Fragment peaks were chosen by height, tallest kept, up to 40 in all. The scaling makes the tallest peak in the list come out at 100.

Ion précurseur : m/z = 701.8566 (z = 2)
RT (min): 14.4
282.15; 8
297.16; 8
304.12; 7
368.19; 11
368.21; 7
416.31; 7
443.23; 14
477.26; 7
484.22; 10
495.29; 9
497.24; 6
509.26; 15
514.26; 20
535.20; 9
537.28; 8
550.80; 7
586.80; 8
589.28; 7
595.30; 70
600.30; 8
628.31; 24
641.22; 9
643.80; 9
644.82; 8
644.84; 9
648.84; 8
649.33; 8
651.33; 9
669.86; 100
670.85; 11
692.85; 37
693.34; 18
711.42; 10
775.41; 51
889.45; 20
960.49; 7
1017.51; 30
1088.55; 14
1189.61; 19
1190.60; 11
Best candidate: NVTAGANPM(ox)DLKR
Assignment confidence: confident, 99%
Other possibilities: none close
Chemical formula: C57H99N19O20S
Calculated mass: 1401.7034 Da
Precursor mass error: -3.4 ppm
Matched intensity: 75%
Marked peaks: 669.86 -> p-CH4SO++, 595.30 -> y11++, 775.41 -> y6, 692.85 -> p-H2O++, 1017.51 -> y9, 628.31 -> b7, 889.45 -> y7, 514.26 -> b6, 1189.61 -> y11, 693.34 -> p-NH3++, 509.26 -> y9++, 1088.55 -> y10, 443.23 -> b5, 368.19 -> b4-H2O, 711.42 -> y6-CH4SO, 644.84 -> y12++, 586.80 -> y11-NH3++, 477.26 -> y9-CH4SO++, 960.49 -> y8, 497.24 -> b6-NH3

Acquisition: Digest: trypsin. Source instrument: timsTOF Pro.